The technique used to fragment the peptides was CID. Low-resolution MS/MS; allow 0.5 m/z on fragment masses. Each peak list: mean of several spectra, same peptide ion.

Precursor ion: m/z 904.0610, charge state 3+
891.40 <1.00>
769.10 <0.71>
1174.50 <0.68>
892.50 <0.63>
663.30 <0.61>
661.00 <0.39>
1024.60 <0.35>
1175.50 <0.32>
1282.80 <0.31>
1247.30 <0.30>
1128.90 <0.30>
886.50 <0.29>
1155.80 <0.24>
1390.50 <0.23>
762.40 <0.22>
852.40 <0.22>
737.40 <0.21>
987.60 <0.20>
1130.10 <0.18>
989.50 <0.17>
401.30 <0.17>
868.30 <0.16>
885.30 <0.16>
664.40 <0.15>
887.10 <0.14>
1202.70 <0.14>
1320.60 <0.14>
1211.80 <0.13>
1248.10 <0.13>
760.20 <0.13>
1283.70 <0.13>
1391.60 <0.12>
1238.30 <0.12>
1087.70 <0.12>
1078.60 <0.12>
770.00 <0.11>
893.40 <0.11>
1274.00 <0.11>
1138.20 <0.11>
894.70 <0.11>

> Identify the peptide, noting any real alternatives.
REDFDVEPADSEGNC(cam)HDSLTFAAK (0.99)

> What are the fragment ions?
- 401.30: b3
- 661.00: y12++
- 663.30: b5
- 664.40: b5 isotope
- 737.40: y7
- 762.40: b6
- 769.10: y14++
- 852.40: y8
- 891.40: b7
- 892.50: b7 isotope
- 987.60: b17++
- 989.50: y9
- 1024.60: y19++
- 1078.60: b19-H2O++
- 1087.70: b19++
- 1138.20: b20++
- 1155.80: y21++
- 1174.50: b10
- 1175.50: b10 isotope
- 1202.70: b21-H2O++
- 1211.80: b21++
- 1247.30: b22++
- 1274.00: b23-NH3++ or b23-H2O++
- 1282.80: b23++
- 1320.60: y12
- 1390.50: b12
- 1391.60: b12 isotope

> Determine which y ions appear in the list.
y7, y8, y9, y12, y14, y19 and y21.